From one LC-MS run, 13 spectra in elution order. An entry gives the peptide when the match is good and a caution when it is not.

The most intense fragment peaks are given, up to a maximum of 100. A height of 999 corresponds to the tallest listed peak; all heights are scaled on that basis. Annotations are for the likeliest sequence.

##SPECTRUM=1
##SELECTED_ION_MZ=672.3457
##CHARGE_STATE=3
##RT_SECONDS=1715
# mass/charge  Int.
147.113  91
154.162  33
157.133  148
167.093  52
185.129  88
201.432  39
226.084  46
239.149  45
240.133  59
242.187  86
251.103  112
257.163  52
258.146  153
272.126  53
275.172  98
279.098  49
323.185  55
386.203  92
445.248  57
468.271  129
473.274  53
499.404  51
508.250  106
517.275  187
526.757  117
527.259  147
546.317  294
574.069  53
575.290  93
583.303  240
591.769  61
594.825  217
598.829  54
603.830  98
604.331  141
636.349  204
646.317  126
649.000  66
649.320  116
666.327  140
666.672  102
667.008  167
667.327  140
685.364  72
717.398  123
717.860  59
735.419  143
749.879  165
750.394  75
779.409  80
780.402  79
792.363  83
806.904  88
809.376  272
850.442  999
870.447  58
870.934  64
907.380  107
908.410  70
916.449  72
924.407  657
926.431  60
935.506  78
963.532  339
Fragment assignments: 147.113: y1+ +K, 275.172: y2+ +Q, 517.275: y4+ +NQ, 646.317: y5+ +E, 809.376: y6+ +Y, 924.407: y7+ +D, 526.757: y8++ +K, 583.303: y9++ +L, 508.250: b4+, 636.349: b5+ +K, 735.419: b6+ +V, 850.442: b7+ +D, 963.532: b8+ +L, 546.317: b9++ +K, 603.830: b10++ +D, 685.364: b11++ +Y, 749.879: b12++ +E, 806.904: b13++ +N, 870.934: b14++ +Q, 257.163: y2-H2O+, 258.146: y2-NH3+, 386.203: y3-NH3+, 792.363: y6-NH3+, 907.380: y7-NH3+, 717.398: b6-H2O+, 594.825: b10-H2O++, 666.672: precursor-NH3+++, 242.187: internal-LK, 251.103: internal-DY-CO, 279.098: internal-DY, 527.259: y8++ isotope, 604.331: b10++ isotope, 667.008: precursor-NH3+++ isotope
Assignment: [+57.0215]-ALEHKVDLKDYENQQK
Estimated probability: 0.45
Other possibilities: ALEH[+57.0215]KVDLKDYENQQK, probability 0.25

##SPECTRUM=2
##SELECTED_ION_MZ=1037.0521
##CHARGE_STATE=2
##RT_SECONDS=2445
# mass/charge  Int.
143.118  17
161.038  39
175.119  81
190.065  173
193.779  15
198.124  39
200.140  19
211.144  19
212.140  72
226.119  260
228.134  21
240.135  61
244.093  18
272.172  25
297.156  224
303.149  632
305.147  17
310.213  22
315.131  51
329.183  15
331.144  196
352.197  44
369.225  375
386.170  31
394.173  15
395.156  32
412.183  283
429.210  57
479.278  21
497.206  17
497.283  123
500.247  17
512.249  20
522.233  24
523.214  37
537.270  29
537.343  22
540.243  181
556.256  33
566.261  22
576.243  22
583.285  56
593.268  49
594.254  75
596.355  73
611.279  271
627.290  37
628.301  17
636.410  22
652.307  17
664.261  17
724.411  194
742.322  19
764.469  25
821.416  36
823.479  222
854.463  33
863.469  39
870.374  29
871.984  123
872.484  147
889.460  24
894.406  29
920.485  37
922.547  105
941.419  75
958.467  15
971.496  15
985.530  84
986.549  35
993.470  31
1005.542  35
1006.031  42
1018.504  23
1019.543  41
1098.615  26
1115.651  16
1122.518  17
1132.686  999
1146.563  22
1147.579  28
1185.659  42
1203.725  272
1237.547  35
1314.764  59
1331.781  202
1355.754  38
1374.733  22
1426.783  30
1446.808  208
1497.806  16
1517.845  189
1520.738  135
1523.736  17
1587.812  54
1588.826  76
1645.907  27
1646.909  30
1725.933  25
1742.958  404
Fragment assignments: 175.119: y1+ +R, 272.172: y2+ +P, 369.225: y3+ +P, 497.283: y4+ +Q, 596.355: y5+ +V, 724.411: y6+ +Q, 823.479: y7+ +V, 922.547: y8+ +V, 1132.686: y10+ +PL, 1203.725: y11+ +A, 1331.781: y12+ +Q, 1446.808: y13+ +D, 1517.845: y14+ +A, 1645.907: y15+ +Q, 1742.958: y16+ +P, 871.984: y16++, 331.144: b2+ +[+57.0215]-C[+57.0215]L, 556.256: b4+ +PQ, 627.290: b5+ +A, 742.322: b6+ +D, 870.374: b7+ +Q, 941.419: b8+ +A, 352.197: y3-NH3+, 1115.651: y10-NH3+, 1314.764: y12-NH3+, 1725.933: y16-NH3+, 863.469: y16-NH3++, 190.065: a1+, 303.149: a2+, 198.124: internal-PQ-CO, 200.140: internal-VQ-CO, 211.144: internal-LP, 226.119: internal-PQ, 228.134: internal-VQ, 244.093: internal-DQ, 297.156: internal-PQA, 310.213: internal-PLV, 315.131: internal-QAD, 386.170: internal-ADQA, 412.183: internal-PQAD, 537.343: internal-PLVVQ, 540.243: internal-PQADQ, 611.279: internal-PQADQA, 636.410: internal-PLVVQV, 872.484: y16++ isotope, 1646.909: y15+ isotope
Assignment: [+57.0215]-C[+57.0215]LPQADQAPLVVQVQPPR
Estimated probability: 0.65

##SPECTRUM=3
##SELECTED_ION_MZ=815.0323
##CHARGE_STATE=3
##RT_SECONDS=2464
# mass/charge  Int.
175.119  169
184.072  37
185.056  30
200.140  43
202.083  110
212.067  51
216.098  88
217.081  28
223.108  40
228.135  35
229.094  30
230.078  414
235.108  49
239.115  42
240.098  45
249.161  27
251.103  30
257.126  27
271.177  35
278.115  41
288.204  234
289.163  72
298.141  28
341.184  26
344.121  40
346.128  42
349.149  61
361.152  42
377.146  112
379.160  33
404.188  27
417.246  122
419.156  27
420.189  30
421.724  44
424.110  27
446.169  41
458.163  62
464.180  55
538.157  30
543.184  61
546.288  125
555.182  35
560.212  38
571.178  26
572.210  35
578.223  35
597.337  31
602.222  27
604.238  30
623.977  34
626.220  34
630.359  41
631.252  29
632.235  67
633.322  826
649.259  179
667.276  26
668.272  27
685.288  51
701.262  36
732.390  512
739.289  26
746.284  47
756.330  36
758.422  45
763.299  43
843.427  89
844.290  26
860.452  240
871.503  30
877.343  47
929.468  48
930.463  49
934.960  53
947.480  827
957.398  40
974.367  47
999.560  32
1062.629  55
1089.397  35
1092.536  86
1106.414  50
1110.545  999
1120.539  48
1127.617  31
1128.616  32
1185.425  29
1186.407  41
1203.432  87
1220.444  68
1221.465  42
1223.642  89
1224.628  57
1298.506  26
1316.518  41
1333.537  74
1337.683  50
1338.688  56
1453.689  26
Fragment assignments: 175.119: y1+ +R, 288.204: y2+ +L, 417.246: y3+ +E, 546.288: y4+ +E, 633.322: y5+ +S, 732.390: y6+ +V, 860.452: y7+ +Q, 947.480: y8+ +S, 1110.545: y9+ +Y, 1337.683: y11+ +NI, 230.078: b2+ +[+57.0215]-GD, 377.146: b3+ +F, 464.180: b4+ +S, 578.223: b5+ +N, 649.259: b6+ +A, 763.299: b7+ +N, 877.343: b8+ +N, 1106.414: b10+ +ND, 1333.537: b12+ +NI, 271.177: y2-NH3+, 843.427: y7-NH3+, 421.724: y7-H2O++, 929.468: y8-H2O+, 930.463: y8-NH3+, 1092.536: y9-H2O+, 212.067: b2-H2O+, 446.169: b4-H2O+, 560.212: b5-H2O+, 631.252: b6-H2O+, 632.235: b6-NH3+, 974.367: b9-NH3+, 1089.397: b10-NH3+, 1203.432: b11-NH3+, 1316.518: b12-NH3+, 202.083: a2+, 349.149: a3+, 200.140: internal-NI-CO, 216.098: internal-SQ, 217.081: internal-SE, 223.108: internal-YS-CO, 228.135: internal-NI, 229.094: internal-NN, 235.108: internal-FS, 251.103: internal-YS, 344.121: internal-NND, 346.128: internal-SEE, 361.152: internal-YSQ-H2O, 379.160: internal-YSQ, 420.189: internal-FSNA, 458.163: internal-NNND, 1338.688: y11+ isotope
Assignment: [+57.0215]-GDFSNANNNDNIYSQVSEELR
Estimated probability: 0.60
Other possibilities: GD[+57.0215]FSNANNNDNIYSQVSEELR, probability 0.05

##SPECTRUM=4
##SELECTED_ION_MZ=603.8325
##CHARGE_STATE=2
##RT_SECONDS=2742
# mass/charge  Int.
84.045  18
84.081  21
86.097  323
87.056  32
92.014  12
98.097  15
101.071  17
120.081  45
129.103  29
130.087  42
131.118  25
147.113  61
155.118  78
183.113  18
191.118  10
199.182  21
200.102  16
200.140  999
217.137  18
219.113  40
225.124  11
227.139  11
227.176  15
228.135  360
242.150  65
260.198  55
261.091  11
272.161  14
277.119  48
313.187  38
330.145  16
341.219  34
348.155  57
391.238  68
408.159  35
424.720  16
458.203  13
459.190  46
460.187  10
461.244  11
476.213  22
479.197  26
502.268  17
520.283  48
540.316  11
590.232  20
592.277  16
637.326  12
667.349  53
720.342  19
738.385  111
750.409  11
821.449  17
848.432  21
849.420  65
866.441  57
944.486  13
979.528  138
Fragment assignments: 147.113: y1+ +K, 260.198: y2+ +L, 391.238: y3+ +M, 520.283: y4+ +E, 667.349: y5+ +F, 738.385: y6+ +A, 866.441: y7+ +Q, 979.528: y8+ +L, 228.135: b2+ +[+57.0215]-GL, 341.219: b3+ +L, 540.316: b5+ +QA, 129.103: y1-H2O+, 130.087: y1-NH3+, 502.268: y4-H2O+, 848.432: y7-H2O+, 849.420: y7-NH3+, 424.720: y7-H2O++, 87.056: a1+, 200.140: a2+, 191.118: internal-AF-CO, 199.182: internal-LL-CO, 200.102: internal-QA, 219.113: internal-AF, 227.176: internal-LL, 242.150: internal-LQ, 261.091: internal-EM, 277.119: internal-FE, 313.187: internal-LQA, 330.145: internal-AFE-H2O, 348.155: internal-AFE, 408.159: internal-FEM, 476.213: internal-QAFE, 479.197: internal-AFEM, 84.045: imm. E-H2O, 84.081: imm. K-NH3, 86.097: imm. L/I, 101.071: imm. Q, 120.081: imm. F
Assignment: [+57.0215]-GLLQAFEMLK
Estimated probability: 0.70

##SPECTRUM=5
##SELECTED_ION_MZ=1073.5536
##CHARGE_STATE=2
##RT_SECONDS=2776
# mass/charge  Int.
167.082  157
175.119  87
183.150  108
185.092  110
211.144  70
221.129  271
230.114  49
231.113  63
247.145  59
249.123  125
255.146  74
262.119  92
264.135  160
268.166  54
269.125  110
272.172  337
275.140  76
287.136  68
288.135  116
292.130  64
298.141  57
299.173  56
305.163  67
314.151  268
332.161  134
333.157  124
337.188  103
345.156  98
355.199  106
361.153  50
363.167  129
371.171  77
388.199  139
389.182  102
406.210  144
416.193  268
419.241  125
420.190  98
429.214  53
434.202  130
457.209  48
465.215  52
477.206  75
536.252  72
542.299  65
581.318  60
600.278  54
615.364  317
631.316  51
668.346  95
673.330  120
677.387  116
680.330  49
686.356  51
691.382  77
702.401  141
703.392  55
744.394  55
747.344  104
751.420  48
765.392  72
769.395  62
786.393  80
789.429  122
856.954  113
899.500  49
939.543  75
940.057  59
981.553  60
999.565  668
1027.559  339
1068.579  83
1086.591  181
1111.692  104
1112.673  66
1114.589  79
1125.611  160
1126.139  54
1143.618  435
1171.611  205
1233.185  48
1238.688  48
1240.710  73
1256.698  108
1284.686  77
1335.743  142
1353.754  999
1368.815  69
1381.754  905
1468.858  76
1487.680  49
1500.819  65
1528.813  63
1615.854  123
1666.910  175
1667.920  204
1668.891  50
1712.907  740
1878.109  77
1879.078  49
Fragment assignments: 175.119: y1+ +R, 272.172: y2+ +P, 419.241: y3+ +F, 615.364: y5+ +PV, 702.401: y6+ +S, 789.429: y7+ +S, 999.565: y9+ +PL, 1114.589: y10+ +S[+27.9949], 1171.611: y11+ +G, 1284.686: y12+ +L, 1381.754: y13+ +P, 691.382: y13++, 1528.813: y14+ +F, 1615.854: y15+ +S, 1712.907: y16+ +P, 856.954: y16++, 249.123: b2+ +TF, 363.167: b4+ +GG, 434.202: b5+ +A, 255.146: y2-NH3+, 981.553: y9-H2O+, 231.113: b2-H2O+, 288.135: b3-H2O+, 345.156: b4-H2O+, 416.193: b5-H2O+, 600.278: b7-H2O+, 747.344: b8-H2O+, 221.129: a2+, 406.210: a5+, 167.082: internal-PS-H2O, 183.150: internal-PL-CO, 185.092: internal-PS, 211.144: internal-PL, 247.145: internal-VF, 262.119: internal-FGG, 268.166: internal-PLG, 314.151: internal-PSF-H2O, 332.161: internal-PSF, 333.157: internal-FGGA, 429.214: internal-PSFP, 542.299: internal-PSFPL
Assignment: TFGGAPSFPLGS[+27.9949]PLSSPVFPR
Estimated probability: 0.30
Other possibilities: TFGGAPS[+27.9949]FPLGSPLSSPVFPR, probability 0.25

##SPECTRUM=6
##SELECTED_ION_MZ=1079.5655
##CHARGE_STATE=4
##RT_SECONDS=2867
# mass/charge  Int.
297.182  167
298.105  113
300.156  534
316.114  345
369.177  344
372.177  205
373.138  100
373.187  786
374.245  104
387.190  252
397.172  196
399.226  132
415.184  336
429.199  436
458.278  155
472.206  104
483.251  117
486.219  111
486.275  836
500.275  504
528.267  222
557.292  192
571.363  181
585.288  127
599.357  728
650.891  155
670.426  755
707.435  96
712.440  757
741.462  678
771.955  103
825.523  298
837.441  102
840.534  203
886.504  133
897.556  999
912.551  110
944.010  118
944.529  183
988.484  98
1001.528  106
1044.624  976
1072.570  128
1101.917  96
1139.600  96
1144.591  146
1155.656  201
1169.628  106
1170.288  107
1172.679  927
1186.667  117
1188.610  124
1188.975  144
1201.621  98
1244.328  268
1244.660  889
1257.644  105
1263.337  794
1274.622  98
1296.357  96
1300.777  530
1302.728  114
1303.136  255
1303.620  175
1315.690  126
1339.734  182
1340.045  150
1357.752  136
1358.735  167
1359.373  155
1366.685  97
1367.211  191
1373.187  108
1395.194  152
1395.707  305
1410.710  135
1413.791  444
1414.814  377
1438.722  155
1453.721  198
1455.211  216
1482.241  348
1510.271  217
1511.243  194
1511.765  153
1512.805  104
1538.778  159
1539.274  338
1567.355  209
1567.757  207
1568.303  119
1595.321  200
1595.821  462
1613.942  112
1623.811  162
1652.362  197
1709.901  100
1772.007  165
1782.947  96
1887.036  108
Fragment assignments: 670.426: y6+, 741.462: y7+ +A, 840.534: y8+ +V, 897.556: y9+ +G, 1044.624: y10+ +F, 1172.679: y11+ +Q, 1300.777: y12+ +K, 650.891: y12++, 707.435: y13++ +L, 771.955: y14++ +E, 1613.942: y15+ +A, 1772.007: y17+ +SA, 886.504: y17++, 1887.036: y18+ +D, 944.010: y18++, 1001.528: y19++ +D, 1366.685: y26++, 1453.721: y28++ +SS, 1510.271: y29++ +I, 1244.328: y35+++, 1296.357: y37+++ +GV, 300.156: b2+ +[+57.0215]-IE, 429.199: b3+ +E, 486.219: b4+ +G, 585.288: b5+ +V, 1155.656: y11-NH3+, 557.292: a5+, 298.105: internal-EEG-H2O, 316.114: internal-EEG, 373.187: internal-PQF, 374.245: internal-FLI, 415.184: internal-EEGV, 486.275: internal-PQFL, 599.357: internal-PQFLI, 712.440: internal-PQFLIL, 1244.660: y35+++ isotope
Assignment: [+57.0215]-IEEGVPQFLILISSGKSDDEVDDSAAELKQFGVAPLTIAR
Estimated probability: 0.55
Other possibilities: IEEGVPQFLILISSGKSDDE[+57.0215]VDDSAAELKQFGVAPLTIAR, probability 0.05

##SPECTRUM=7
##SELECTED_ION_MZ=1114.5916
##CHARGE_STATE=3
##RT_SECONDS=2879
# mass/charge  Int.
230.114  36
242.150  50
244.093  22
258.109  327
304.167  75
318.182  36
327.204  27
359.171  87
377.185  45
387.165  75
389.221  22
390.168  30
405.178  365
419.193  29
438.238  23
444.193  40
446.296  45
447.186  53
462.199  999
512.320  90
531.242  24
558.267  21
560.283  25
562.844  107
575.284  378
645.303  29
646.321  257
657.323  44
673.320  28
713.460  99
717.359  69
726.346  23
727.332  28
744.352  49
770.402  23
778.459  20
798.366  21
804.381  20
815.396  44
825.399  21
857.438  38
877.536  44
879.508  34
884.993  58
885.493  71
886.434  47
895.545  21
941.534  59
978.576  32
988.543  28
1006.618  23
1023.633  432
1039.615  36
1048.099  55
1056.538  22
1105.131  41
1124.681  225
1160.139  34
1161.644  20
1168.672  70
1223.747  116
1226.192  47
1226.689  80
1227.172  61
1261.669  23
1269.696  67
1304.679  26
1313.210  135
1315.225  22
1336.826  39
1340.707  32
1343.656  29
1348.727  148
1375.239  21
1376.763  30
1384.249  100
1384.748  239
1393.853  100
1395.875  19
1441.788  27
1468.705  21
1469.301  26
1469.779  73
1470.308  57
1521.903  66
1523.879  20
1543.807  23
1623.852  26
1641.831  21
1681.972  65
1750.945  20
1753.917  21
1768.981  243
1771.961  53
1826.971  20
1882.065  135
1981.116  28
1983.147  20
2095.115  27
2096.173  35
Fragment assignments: 446.296: y4+, 713.460: y7+ +PGI, 1023.633: y10+ +PGR, 512.320: y10++, 1124.681: y11+ +T, 562.844: y11++, 1223.747: y12+ +V, 1336.826: y13+ +L, 1393.853: y14+ +G, 1521.903: y15+ +Q, 1768.981: y17+ +SC[+57.0215], 884.993: y17++, 1882.065: y18+ +I, 941.534: y18++, 1981.116: y19+ +V, 1048.099: y20++ +N, 1168.672: y22++ +QL, 1269.696: y24++ +SD, 1313.210: y25++ +S, 1348.727: y26++ +A, 1384.249: y27++ +A, 1469.301: y29++ +GL, 258.109: b2+ +[+43.0058]-DV, 405.178: b3+ +F, 462.199: b4+ +G, 575.284: b5+ +L, 646.321: b6+ +A, 717.359: b7+ +A, 1006.618: y10-NH3+, 1160.139: y22-NH3++, 1375.239: y27-H2O++, 387.165: b3-H2O+, 444.193: b4-H2O+, 230.114: a2+, 377.185: a3+, 242.150: internal-QL, 244.093: internal-DQ, 304.167: internal-VFG, 318.182: internal-FGL, 327.204: internal-LNV, 389.221: internal-FGLA, 885.493: y17++ isotope, 1384.748: y27++ isotope
Assignment: [+43.0058]-DVFGLAASSDQLNVISC[+57.0215]QGLVTPGRPGISLVK
Estimated probability: 0.90
Theoretical neutral mass: 3340.7449 Da
Precursor error: +2.4 ppm

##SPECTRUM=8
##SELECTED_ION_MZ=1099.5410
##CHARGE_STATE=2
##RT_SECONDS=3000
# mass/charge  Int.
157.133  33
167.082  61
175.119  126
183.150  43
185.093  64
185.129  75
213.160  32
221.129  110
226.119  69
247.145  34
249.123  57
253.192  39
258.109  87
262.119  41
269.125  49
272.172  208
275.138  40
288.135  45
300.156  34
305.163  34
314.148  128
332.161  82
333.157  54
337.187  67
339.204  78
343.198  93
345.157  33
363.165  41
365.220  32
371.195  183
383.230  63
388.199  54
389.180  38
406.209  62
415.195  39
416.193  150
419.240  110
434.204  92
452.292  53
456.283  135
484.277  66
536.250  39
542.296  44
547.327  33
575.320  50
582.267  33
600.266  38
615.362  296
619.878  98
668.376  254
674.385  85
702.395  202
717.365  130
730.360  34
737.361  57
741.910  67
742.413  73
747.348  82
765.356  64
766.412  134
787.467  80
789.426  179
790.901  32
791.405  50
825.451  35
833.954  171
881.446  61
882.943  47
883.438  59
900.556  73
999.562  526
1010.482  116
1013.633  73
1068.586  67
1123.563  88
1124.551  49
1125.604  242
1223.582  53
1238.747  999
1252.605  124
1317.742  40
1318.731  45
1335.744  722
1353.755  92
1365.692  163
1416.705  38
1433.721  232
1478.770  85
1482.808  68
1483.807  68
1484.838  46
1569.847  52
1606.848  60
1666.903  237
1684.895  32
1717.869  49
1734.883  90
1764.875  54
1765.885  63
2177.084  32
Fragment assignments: 175.119: y1+ +R, 272.172: y2+ +P, 419.240: y3+ +F, 615.362: y5+ +PV, 702.395: y6+ +S, 789.426: y7+ +S, 999.562: y9+ +PL, 1223.582: y11+ +GS[+79.9663], 1433.721: y13+ +PL, 717.365: y13++, 790.901: y14++ +F, 1764.875: y16+ +PS, 882.943: y16++, 249.123: b2+ +TF, 363.165: b4+ +GG, 434.204: b5+ +A, 765.356: b8+ +PSF, 1068.586: y10-H3PO4+, 1125.604: y11-H3PO4+, 1335.744: y13-H3PO4+, 1416.705: y13-NH3+, 668.376: y13-H3PO4++, 1482.808: y14-H3PO4+, 741.910: y14-H3PO4++, 1569.847: y15-H3PO4+, 1666.903: y16-H3PO4+, 833.954: y16-H3PO4++, 288.135: b3-H2O+, 345.157: b4-H2O+, 416.193: b5-H2O+, 747.348: b8-H2O+, 221.129: a2+, 406.209: a5+, 737.361: a8+, 167.082: internal-PS-H2O, 185.093: internal-PS, 226.119: internal-GAP, 247.145: internal-VF, 262.119: internal-FGG, 314.148: internal-PSF-H2O, 332.161: internal-PSF, 333.157: internal-FGGA, 371.195: internal-SSPV, 542.296: internal-PSFPL, 742.413: y14-H3PO4++ isotope, 791.405: y14++ isotope, 883.438: y16++ isotope, 1483.807: y14-H3PO4+ isotope, 1765.885: y16+ isotope
Assignment: TFGGAPSFPLGS[+79.9663]PLSSPVFPR
Estimated probability: 0.99
Theoretical neutral mass: 2197.0609 Da
Precursor error: +3.0 ppm

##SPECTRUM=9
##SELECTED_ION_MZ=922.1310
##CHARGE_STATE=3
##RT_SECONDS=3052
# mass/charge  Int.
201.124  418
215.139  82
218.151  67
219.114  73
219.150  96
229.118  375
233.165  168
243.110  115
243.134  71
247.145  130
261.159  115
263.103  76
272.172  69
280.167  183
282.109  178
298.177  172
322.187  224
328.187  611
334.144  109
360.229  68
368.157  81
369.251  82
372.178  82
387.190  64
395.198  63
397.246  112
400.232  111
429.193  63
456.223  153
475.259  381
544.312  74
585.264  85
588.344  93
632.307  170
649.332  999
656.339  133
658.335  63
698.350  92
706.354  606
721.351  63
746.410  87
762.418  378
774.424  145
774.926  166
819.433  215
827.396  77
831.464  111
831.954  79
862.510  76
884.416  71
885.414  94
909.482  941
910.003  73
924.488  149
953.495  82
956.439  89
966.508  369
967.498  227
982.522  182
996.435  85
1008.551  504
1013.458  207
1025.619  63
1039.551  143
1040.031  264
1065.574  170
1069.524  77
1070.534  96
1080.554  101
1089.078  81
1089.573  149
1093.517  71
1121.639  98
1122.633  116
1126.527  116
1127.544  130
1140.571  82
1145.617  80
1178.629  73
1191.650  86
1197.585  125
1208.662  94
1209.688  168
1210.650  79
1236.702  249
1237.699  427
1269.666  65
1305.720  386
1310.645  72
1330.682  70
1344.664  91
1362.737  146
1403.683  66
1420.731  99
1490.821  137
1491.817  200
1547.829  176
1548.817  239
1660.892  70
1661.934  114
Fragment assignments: 322.187: y2+ +FR, 649.332: y5+ +PTE, 762.418: y6+ +I, 909.482: y7+ +F, 1008.551: y8+ +V, 1121.639: y9+ +L, 1208.662: y10+ +S, 1305.720: y11+ +P, 1420.731: y12+ +D, 456.223: b5+, 585.264: b6+ +E, 698.350: b7+ +L, 884.416: b8+ +E[+57.0215], 1013.458: b9+ +E, 1126.527: b10+ +I, 1197.585: b11+ +A, 1344.664: b12+ +F, 632.307: y5-NH3+, 1191.650: y10-NH3+, 368.157: b4-NH3+, 996.435: b9-NH3+, 280.167: internal-PSL-H2O, 298.177: internal-PSL, 360.229: internal-LVF, 397.246: internal-PSLV, 544.312: internal-PSLVF, 1122.633: y9+ isotope
Assignment: AANQAELE[+57.0215]EIAFDPSLVFIPTEFR
Estimated probability: 0.40
Other possibilities: AANQAELEE[+57.0215]IAFDPSLVFIPTEFR, probability 0.30

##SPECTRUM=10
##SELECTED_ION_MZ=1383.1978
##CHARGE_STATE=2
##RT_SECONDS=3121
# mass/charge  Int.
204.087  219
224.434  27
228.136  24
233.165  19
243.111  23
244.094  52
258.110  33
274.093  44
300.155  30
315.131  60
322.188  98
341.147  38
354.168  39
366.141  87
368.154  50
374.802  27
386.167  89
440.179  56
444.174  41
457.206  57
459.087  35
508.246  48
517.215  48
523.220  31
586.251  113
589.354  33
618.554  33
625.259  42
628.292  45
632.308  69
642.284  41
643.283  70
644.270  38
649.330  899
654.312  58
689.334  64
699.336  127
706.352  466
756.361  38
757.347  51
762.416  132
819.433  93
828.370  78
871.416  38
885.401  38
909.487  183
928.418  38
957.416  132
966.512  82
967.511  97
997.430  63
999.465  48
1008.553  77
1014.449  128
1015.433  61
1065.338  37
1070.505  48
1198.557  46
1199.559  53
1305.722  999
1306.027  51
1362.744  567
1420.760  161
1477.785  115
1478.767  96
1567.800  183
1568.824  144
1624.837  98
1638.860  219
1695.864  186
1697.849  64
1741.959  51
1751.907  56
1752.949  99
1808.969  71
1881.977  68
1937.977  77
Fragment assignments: 322.188: y2+ +FR, 649.330: y5+ +PTE, 762.416: y6+ +I, 909.487: y7+ +F, 1008.553: y8+ +V, 1305.722: y11+ +PSL, 1477.785: y12+ +D[+57.0215], 1624.837: y13+ +F, 1695.864: y14+ +A, 1808.969: y15+ +I, 1937.977: y16+ +E, 258.110: b3+ +AAD, 386.167: b4+ +Q, 457.206: b5+ +A, 586.251: b6+ +E, 699.336: b7+ +L, 828.370: b8+ +E, 957.416: b9+ +E, 1070.505: b10+ +I, 632.308: y5-NH3+, 368.154: b4-H2O+, 440.179: b5-NH3+, 244.094: internal-DQ, 315.131: internal-ADQ, 444.174: internal-DQAE
Assignment: AADQAELEEIAFD[+57.0215]PSLVFIPTEFR
Estimated probability: 0.20
Other possibilities: AADQAELEE[+57.0215]IAFDPSLVFIPTEFR, probability 0.10

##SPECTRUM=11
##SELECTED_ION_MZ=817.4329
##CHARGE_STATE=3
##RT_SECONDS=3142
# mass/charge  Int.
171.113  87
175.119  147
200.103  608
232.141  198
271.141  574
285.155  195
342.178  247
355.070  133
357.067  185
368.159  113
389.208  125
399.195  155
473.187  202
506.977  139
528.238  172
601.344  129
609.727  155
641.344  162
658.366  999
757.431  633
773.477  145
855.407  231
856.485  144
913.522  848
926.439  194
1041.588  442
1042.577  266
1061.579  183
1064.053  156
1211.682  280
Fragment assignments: 175.119: y1+ +R, 232.141: y2+ +G, 601.344: y5+ +QLQ, 658.366: y6+ +G, 757.431: y7+ +V, 913.522: y9+ +GV, 1041.588: y10+ +Q, 1211.682: y12+ +GL, 200.103: b2+ +[+43.0058]-VG, 271.141: b3+ +A, 342.178: b4+ +A, 399.195: b5+ +G, 528.238: b6+ +E, 855.407: b9+ +AQQ, 926.439: b10+ +A, 641.344: y6-NH3+, 171.113: internal-GL, 285.155: internal-QGV
Assignment: [+43.0058]-VGAAGEAQQAALEGLQGVVGQLQGR
Estimated probability: 0.90
Theoretical neutral mass: 2449.2673 Da
Precursor error: +3.9 ppm

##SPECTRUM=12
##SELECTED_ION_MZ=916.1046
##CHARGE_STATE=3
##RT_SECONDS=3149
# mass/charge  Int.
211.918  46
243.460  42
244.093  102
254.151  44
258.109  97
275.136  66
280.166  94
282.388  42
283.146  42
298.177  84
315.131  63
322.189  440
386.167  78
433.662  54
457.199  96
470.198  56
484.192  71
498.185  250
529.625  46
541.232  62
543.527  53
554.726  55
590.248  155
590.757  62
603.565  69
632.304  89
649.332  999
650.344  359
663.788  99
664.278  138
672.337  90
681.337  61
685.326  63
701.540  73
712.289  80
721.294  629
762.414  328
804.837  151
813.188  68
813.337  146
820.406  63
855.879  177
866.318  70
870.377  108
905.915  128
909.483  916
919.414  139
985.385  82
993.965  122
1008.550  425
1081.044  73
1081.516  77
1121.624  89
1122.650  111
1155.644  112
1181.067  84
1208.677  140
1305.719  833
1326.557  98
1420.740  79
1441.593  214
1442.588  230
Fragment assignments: 322.189: y2+ +FR, 649.332: y5+ +PTE, 762.414: y6+ +I, 909.483: y7+ +F, 1008.550: y8+ +V, 1121.624: y9+ +L, 1208.677: y10+ +S, 1305.719: y11+ +P, 1420.740: y12+ +D, 1081.044: y18++, 1181.067: y20++ +AE, 258.109: b3+ +AAD, 386.167: b4+ +Q, 457.199: b5+ +A, 866.318: b8+ +ELE[+37.9469], 1326.557: b12+, 1441.593: b13+ +D, 632.304: y5-NH3+, 244.093: internal-DQ, 280.166: internal-PSL-H2O, 298.177: internal-PSL, 315.131: internal-ADQ, 1442.588: b13+ isotope
Assignment: AADQAELEEIAFDPSLVFIPTEFR with a calcium ion in place of two protons (+37.947 Da); the site is not settled
Estimated probability: 0.90

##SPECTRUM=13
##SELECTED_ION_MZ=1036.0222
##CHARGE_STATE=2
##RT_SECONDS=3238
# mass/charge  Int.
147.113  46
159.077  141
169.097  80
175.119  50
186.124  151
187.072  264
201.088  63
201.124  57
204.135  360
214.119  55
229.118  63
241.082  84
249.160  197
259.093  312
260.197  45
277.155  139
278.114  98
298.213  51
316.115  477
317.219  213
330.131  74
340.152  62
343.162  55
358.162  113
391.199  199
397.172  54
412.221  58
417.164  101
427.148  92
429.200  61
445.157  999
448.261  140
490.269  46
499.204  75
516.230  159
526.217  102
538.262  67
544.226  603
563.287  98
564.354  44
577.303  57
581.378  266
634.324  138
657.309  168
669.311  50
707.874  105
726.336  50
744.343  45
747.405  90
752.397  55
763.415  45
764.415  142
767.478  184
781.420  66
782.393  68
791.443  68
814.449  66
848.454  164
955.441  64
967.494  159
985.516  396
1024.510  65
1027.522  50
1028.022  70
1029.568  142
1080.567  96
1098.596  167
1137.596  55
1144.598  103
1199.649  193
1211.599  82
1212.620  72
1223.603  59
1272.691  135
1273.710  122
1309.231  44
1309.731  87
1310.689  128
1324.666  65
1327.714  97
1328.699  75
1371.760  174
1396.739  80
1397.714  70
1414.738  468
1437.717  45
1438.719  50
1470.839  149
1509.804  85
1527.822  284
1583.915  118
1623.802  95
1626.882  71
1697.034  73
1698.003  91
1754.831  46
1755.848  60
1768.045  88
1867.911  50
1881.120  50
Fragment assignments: none made
Assignment: no reliable match

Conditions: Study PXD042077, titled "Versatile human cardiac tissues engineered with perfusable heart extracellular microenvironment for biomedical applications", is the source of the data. The sample material stems from Sus scrofa domesticus. The sample: material: decellularized heart extracellular matrix hydrogel. Digestion: trypsin. MS/MS on Q Exactive HF, fragmentation by HCD.